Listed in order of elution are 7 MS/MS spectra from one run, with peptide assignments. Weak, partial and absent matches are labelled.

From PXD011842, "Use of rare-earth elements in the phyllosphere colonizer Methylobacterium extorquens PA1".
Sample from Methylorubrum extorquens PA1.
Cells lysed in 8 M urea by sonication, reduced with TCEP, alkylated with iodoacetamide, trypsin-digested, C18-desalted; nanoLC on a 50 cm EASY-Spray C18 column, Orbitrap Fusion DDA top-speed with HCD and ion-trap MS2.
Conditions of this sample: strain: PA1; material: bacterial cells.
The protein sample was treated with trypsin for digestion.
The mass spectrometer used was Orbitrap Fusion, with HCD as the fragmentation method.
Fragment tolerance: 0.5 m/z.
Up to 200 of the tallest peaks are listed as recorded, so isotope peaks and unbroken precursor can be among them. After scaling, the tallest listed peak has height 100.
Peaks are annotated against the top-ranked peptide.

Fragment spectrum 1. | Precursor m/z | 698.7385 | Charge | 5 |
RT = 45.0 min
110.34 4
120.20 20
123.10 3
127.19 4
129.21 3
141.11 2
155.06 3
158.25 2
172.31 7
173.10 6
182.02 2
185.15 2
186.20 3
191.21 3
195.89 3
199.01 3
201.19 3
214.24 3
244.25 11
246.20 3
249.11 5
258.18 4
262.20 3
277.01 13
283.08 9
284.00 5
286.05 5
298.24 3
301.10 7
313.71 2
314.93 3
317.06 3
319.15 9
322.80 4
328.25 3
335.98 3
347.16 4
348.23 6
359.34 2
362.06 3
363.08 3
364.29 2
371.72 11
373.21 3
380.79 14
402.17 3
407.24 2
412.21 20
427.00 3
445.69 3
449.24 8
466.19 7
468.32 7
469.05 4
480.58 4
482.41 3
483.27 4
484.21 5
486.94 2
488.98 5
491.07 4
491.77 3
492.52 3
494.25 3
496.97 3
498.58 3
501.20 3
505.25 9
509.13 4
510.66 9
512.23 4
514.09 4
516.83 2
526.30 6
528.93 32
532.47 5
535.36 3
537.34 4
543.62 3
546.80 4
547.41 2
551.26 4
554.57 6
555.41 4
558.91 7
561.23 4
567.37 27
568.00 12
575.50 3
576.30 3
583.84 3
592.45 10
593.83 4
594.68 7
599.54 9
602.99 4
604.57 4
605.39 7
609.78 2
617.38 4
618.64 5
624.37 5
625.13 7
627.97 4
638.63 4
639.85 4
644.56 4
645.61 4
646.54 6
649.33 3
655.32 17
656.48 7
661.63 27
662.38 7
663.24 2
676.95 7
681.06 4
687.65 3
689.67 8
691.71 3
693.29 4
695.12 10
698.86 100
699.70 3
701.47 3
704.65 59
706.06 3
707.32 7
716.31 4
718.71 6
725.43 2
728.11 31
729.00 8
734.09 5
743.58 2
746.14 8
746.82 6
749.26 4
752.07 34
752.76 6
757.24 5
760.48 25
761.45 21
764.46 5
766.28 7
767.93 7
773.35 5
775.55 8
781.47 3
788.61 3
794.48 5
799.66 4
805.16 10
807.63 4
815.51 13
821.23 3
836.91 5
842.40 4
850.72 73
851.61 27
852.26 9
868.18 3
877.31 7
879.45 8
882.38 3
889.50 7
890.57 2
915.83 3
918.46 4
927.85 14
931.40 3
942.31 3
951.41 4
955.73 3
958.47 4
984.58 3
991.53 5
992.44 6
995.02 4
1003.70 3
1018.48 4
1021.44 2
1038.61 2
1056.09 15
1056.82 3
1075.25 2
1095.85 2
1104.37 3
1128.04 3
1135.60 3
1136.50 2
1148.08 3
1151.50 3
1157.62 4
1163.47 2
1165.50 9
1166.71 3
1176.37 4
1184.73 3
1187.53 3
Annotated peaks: 262.20 y2 | 505.25 y5 | 592.45 y6 | 760.48 y8 | 380.79 y8²⁺ | 889.50 y9 | 1018.48 y10 | 1165.50 y11 | 258.18 b2 | 725.43 b6 | 850.72 b15²⁺ | 927.85 b17²⁺ | 661.63 b18³⁺ | 1056.09 b19²⁺ | 704.65 b19³⁺ | 728.11 b20³⁺ | 752.07 b21³⁺ | 775.55 b22³⁺ | 707.32 b6-H2O | 244.25 y2-H2O or y5-H2O²⁺ | 695.12 precursor-H2O⁵⁺ | 120.20 imm F | 890.57 y9+i
Proposed sequence: KEC[Carbamidomethyl]GLHLHRPEGDVAPGQEAAAFEEPASAATSR selected as M+1 (high, 90%)
Bond coverage: 15 of 32
Protein match: Adenosine 5'-phosphosulfate reductase (cysH, A0A1S1P297)
Precursor neutral mass: 3488.656 Da (M+1 peak)

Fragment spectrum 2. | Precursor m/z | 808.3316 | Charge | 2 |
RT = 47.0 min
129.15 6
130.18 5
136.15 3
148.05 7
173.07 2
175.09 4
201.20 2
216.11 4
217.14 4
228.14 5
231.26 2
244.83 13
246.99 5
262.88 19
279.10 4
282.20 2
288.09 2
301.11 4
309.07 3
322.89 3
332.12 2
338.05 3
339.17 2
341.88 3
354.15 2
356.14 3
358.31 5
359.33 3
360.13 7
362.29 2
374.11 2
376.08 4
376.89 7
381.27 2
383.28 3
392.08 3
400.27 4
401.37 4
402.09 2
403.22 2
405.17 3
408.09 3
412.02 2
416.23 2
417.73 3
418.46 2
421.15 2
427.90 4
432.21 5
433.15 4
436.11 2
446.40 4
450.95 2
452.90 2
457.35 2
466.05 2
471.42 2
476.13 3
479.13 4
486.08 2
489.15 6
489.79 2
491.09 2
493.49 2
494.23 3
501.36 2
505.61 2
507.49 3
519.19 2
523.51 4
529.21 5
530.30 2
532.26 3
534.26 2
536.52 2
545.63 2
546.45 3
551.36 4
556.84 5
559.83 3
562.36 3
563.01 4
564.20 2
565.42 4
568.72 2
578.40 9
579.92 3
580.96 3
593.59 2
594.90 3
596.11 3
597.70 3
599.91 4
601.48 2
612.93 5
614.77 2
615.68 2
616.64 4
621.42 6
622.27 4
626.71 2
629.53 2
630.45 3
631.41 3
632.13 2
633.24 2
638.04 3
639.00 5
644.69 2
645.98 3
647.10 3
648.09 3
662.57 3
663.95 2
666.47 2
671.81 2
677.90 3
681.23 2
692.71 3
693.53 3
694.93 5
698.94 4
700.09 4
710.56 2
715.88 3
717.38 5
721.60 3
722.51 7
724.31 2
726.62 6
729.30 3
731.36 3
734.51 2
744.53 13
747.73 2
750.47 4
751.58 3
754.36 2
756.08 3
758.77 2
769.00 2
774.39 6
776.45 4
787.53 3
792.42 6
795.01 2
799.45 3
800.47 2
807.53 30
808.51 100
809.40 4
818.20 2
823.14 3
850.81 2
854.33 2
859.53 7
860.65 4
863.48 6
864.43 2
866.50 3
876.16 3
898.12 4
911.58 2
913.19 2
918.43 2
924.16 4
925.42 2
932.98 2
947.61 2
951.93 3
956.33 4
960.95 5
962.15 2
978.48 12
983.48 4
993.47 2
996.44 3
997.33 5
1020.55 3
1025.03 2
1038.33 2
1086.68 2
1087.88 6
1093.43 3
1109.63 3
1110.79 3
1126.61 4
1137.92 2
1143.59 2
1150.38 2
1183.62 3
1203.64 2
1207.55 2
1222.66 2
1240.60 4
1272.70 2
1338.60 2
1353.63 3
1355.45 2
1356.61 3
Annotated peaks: 148.05 y1 | 392.08 y3 | 1038.33 y9 | 228.14 b2 | 578.40 b6 | 863.48 b9 | 978.48 b10 | 1353.63 b13 | 489.15 y4-H2O | 1207.55 b12-NH3 | 799.45 precursor-H2O²⁺ | 864.43 b9+i
Proposed sequence: INGGHVN[Deamidated]GLDMDEDE (high, 95%)
Bond coverage: 7 of 14
Protein match: Integration host factor subunit alpha (ihfA, A9W4E5)
Precursor neutral mass: 1614.649 Da

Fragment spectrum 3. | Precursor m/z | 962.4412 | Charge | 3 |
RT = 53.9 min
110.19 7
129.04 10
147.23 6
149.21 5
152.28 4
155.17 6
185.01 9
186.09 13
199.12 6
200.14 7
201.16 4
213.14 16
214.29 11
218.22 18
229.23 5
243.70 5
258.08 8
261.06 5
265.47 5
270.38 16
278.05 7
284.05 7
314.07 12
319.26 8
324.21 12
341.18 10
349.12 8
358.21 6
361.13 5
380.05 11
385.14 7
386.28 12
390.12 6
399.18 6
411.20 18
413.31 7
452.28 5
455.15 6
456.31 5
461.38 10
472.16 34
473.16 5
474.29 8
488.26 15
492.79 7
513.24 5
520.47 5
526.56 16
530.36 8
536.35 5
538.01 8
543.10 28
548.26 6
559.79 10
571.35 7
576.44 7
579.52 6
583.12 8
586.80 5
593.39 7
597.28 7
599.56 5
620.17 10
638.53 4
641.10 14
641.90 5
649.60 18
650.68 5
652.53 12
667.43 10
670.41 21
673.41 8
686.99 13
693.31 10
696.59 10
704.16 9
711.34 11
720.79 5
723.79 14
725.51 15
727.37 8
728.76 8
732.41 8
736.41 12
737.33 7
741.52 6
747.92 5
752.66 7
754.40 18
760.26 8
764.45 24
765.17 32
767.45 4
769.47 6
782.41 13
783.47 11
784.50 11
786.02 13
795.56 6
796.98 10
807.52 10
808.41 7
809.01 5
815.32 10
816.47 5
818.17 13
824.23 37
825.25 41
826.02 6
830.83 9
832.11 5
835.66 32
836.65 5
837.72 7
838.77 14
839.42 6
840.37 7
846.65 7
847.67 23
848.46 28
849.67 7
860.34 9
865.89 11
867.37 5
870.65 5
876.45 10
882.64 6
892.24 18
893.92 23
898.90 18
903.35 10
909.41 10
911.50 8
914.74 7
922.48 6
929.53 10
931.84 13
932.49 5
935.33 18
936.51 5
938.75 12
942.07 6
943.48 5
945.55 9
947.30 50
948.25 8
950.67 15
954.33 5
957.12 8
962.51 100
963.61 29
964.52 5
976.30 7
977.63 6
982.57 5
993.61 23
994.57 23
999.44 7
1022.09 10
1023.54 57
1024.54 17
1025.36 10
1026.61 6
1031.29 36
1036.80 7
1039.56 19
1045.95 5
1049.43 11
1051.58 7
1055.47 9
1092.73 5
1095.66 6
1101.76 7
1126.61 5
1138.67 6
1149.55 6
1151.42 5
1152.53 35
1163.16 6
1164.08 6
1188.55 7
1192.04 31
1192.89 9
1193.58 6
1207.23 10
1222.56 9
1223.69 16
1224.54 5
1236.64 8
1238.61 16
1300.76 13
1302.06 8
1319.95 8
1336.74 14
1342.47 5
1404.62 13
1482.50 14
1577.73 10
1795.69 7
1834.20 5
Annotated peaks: nothing assigned
Proposed sequence: no reliable match
Precursor neutral mass: 2884.302 Da

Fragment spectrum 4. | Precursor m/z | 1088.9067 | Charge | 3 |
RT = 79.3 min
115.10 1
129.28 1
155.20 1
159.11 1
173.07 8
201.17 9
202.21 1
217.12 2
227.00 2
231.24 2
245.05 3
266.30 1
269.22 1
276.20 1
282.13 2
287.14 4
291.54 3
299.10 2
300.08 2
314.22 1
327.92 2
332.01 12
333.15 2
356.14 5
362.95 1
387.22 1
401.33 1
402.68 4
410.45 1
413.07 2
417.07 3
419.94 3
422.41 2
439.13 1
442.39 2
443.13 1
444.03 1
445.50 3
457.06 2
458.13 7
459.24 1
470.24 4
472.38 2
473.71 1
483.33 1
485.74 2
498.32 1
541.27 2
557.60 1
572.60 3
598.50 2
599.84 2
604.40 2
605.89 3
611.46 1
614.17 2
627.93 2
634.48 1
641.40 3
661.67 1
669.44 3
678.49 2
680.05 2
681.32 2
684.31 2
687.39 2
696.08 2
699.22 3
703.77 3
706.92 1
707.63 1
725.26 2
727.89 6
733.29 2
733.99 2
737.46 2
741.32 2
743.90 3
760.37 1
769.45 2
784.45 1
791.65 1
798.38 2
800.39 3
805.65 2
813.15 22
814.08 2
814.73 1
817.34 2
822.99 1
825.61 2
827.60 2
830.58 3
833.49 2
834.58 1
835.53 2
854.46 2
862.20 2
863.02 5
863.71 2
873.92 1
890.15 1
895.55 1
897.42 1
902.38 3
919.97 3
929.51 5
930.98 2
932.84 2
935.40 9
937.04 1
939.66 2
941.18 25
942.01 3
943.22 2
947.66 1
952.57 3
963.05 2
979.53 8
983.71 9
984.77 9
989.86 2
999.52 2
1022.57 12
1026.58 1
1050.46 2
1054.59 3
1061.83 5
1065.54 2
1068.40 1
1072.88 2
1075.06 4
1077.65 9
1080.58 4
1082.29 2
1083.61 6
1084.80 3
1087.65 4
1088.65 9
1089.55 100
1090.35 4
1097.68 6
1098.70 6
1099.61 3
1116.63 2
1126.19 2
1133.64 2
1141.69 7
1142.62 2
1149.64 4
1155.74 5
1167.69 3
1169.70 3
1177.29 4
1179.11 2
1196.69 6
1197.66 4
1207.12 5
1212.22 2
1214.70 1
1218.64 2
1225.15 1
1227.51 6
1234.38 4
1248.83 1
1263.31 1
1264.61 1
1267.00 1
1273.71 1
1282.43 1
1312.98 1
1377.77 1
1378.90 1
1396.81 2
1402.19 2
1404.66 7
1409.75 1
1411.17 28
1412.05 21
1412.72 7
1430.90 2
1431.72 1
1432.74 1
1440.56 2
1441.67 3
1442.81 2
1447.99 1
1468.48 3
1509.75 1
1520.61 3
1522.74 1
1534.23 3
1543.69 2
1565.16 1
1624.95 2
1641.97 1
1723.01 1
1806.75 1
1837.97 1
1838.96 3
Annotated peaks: 458.13 y4 | 684.31 y6 | 983.71 y9 | 1098.70 y10 | 1624.95 y15 | 813.15 y15²⁺ | 1411.17 y26²⁺ | 941.18 y26³⁺ | 1022.57 y28³⁺ | 201.17 b2 | 332.01 b3 | 800.39 b7 | 1141.69 b21²⁺ | 1404.66 b26²⁺ | 245.05 y2-NH3 | 1080.58 y10-H2O | 1509.75 y14-H2O | 1075.06 b20-H2O²⁺ | 173.07 a2 | 459.24 y4+i | 1099.61 y10+i
Proposed sequence: TVMIPEENAKDIAEVPDSVKN[Deamidated]GLEIIPVSR (low, 60%)
Precursor neutral mass: 3263.698 Da

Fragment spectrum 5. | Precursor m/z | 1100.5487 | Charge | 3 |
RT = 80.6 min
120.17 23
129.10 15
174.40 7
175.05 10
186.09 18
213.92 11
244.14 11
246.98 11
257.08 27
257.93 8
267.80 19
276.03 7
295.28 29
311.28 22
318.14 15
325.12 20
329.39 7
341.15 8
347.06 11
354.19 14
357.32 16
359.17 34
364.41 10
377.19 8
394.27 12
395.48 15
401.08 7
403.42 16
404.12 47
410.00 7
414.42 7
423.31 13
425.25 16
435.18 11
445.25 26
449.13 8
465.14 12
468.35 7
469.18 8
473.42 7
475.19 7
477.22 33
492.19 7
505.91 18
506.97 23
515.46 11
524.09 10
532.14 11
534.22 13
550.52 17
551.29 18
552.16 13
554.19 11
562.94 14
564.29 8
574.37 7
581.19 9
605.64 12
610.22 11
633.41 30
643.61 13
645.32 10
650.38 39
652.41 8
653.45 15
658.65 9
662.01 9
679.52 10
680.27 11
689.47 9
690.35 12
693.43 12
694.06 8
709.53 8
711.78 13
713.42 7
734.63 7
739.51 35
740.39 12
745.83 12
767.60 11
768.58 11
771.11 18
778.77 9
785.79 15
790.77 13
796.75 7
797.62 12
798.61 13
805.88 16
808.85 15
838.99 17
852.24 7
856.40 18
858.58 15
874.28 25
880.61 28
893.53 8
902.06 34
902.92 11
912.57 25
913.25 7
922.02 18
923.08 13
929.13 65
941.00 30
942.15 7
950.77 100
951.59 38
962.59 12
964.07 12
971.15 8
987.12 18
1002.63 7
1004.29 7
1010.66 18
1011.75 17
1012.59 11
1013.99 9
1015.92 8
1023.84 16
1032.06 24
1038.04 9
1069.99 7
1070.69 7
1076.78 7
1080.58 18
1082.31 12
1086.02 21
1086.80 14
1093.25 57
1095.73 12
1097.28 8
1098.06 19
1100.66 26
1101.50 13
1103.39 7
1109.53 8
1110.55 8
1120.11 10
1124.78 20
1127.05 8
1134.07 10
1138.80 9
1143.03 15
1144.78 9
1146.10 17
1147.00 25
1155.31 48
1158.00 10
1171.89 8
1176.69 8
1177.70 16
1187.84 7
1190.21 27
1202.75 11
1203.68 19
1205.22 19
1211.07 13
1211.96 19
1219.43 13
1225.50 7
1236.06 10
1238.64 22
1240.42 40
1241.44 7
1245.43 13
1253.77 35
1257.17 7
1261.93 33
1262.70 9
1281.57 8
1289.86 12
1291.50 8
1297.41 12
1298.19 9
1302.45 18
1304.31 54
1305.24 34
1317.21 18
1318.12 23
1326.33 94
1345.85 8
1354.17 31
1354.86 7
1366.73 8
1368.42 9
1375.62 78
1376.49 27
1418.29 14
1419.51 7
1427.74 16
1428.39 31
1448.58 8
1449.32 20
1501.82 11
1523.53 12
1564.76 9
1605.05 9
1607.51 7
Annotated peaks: 445.25 y4 | 739.51 y13²⁺ | 902.06 y16²⁺ | 950.77 y17²⁺ | 1032.06 y18²⁺ | 1211.07 y21²⁺ | 1261.93 y22²⁺ | 1297.41 y23²⁺ | 1375.62 y25²⁺ | 1448.58 y26²⁺ | 257.08 b3 | 404.12 b4 | 551.29 b5 | 650.38 b6 | 1428.39 b26²⁺ | 534.22 b5-NH3 | 120.17 imm F
Proposed sequence: AGQFFVGATLNMYPGPK[Carbamyl]GDRQNYEGLGQIK (very low, 25%)
Precursor neutral mass: 3298.624 Da

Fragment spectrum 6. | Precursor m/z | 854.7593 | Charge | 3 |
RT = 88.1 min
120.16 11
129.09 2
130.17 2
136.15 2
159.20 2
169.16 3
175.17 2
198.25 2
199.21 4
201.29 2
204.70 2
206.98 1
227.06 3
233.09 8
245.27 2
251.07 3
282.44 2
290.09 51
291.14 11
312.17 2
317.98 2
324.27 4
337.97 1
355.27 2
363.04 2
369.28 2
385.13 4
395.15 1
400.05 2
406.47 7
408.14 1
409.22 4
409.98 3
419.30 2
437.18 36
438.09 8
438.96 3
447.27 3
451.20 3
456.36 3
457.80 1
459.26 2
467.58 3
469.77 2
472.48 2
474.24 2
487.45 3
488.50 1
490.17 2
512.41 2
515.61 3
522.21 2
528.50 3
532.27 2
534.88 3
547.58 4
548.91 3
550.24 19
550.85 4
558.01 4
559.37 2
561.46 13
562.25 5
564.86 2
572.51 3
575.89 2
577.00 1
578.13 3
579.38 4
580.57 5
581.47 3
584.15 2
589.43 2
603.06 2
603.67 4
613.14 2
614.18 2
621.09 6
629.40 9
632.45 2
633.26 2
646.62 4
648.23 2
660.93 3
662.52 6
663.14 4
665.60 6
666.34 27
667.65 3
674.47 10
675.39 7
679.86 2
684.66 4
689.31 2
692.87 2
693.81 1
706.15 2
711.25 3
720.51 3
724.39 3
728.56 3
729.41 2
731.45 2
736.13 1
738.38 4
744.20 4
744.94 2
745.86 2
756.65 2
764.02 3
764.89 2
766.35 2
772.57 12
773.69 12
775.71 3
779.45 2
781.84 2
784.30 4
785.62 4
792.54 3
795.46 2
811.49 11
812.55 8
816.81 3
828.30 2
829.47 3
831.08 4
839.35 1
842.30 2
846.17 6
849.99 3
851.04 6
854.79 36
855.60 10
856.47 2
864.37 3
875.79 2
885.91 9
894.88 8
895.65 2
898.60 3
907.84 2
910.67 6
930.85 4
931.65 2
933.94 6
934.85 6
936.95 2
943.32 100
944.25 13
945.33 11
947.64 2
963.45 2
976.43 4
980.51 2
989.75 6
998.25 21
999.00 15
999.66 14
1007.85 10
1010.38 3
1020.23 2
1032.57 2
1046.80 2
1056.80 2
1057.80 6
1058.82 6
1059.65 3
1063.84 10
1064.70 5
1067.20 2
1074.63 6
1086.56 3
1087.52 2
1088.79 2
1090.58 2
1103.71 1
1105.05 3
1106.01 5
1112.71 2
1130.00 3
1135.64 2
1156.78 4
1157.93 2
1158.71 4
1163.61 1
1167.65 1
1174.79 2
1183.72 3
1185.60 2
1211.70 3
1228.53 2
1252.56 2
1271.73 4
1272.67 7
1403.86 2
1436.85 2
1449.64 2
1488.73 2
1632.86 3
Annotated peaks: 561.46 y5 | 674.47 y6 | 811.49 y7 | 1271.73 y11 | 772.57 y14²⁺ | 943.32 y17²⁺ | 629.40 y17³⁺ | 1063.84 y19²⁺ | 233.09 b2 | 290.09 b3 | 437.18 b4 | 550.24 b5 | 998.25 y18-H2O²⁺ | 885.91 y16-NH3²⁺ or y16-H2O²⁺ | 120.16 imm F | 438.09 b4+i
Proposed sequence: [Formyl]-GFGFIQPEDGSKDVFVHISAVER (high, 90%)
Bond coverage: 10 of 22
Protein match: Cold-shock protein (cspE, A0A1S1P5F5)
Precursor neutral mass: 2561.256 Da

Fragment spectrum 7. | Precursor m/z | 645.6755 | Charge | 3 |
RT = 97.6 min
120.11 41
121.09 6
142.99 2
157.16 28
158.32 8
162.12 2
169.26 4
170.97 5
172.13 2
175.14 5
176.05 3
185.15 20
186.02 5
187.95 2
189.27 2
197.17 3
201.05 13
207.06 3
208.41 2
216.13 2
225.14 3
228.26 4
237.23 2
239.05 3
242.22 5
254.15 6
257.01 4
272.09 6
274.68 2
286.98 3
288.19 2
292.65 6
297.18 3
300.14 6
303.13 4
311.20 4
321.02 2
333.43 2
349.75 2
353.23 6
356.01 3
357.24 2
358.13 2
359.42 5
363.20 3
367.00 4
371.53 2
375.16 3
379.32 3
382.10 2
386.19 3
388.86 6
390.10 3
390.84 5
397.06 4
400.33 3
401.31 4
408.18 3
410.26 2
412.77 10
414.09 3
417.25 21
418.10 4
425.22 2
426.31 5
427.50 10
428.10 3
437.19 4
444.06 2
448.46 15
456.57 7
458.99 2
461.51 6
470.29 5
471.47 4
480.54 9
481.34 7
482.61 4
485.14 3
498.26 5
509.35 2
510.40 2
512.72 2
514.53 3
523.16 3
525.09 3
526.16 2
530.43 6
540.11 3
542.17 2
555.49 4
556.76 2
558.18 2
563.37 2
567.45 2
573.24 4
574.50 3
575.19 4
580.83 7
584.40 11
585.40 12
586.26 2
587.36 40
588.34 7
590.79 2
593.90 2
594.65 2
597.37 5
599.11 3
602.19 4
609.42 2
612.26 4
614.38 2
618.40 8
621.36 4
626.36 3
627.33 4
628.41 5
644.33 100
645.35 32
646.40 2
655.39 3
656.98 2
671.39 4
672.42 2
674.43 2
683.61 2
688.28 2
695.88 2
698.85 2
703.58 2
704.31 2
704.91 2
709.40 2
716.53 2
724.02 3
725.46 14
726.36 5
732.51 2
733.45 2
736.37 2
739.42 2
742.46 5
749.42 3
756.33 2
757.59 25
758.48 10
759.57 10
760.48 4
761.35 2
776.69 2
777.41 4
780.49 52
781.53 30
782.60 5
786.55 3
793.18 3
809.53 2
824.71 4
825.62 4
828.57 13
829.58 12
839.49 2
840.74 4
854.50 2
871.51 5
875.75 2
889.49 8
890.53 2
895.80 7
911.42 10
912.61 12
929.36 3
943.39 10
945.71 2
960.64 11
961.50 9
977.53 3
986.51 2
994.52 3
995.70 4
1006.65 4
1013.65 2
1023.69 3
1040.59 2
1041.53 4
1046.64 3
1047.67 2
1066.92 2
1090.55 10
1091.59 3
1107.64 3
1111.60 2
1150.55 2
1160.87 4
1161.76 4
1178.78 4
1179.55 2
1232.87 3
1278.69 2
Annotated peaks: 175.14 y1 | 303.13 y3 | 417.25 y4 | 530.43 y5 | 587.36 y6 | 757.59 y8 | 828.57 y9 | 1046.64 y11 | 185.15 b2 | 272.09 b3 | 704.31 b7 | 889.49 b9 | 960.64 b10 | 1107.64 b11 | 254.15 b3-H2O | 401.31 b4-H2O | 157.16 a2 or y1-H2O | 120.11 imm F | 418.10 y4+i | 588.34 y6+i | 758.48 y8+i | 890.53 b9+i
Proposed sequence: ALSFN[Deamidated]GLANAFAIGGINAGR (high, 90%); ALSFNGLAN[Deamidated]AFAIGGINAGR (very low, 5%)
Bond coverage: 12 of 19
Precursor neutral mass: 1934.005 Da